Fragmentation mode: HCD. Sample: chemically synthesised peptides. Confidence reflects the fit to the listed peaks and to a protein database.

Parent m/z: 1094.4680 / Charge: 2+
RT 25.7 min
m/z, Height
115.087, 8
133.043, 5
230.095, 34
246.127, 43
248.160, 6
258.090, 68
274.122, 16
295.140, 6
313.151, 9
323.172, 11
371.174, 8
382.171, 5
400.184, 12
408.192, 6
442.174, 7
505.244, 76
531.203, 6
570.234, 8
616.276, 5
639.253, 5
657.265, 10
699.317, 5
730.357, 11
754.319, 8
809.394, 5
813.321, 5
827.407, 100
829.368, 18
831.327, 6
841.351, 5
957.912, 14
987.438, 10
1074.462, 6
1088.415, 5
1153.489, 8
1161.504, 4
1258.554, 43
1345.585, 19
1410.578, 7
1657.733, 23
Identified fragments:
y2: 248.16
y3: 408.19
y4: 505.24
y6: 730.36
y7: 827.41
y8: 987.44
y9: 1074.46
y10: 1161.50
y11: 1258.55
y12: 1345.59
y15: 1657.73
y15++: 829.37
y17++: 957.91
b2: 274.12
b3: 371.17
b4: 531.20
y5-NH3: 616.28
y7-H2O: 809.39
a1: 133.04
a2: 246.13
internal PC(cam)-CO: 230.10
internal PC(cam): 258.09
internal PSQ-H2O: 295.14
internal PSQ: 313.15
internal PPQ: 323.17
internal PSQS: 400.18
internal PC(cam)PS: 442.17
internal PC(cam)PSQ: 570.23
internal PC(cam)PSQS: 657.27
Possible peptides:
1. C(cam)LPC(cam)PSQSPSSC(cam)PPQPC(cam)TK, 99%
Mods: carbamidomethylation on C1, carbamidomethylation on C4, carbamidomethylation on C12 and carbamidomethylation on C17
Molecular formula: C88H142N26O31S4
Calculated monoisotopic mass: 2186.9217 Da
Share of listed intensity explained: 90%
Observed mass: 2186.921 Da
Order not fixed by the main ion series: C1-L2, P5-Q7, P14-Q15, T18-K19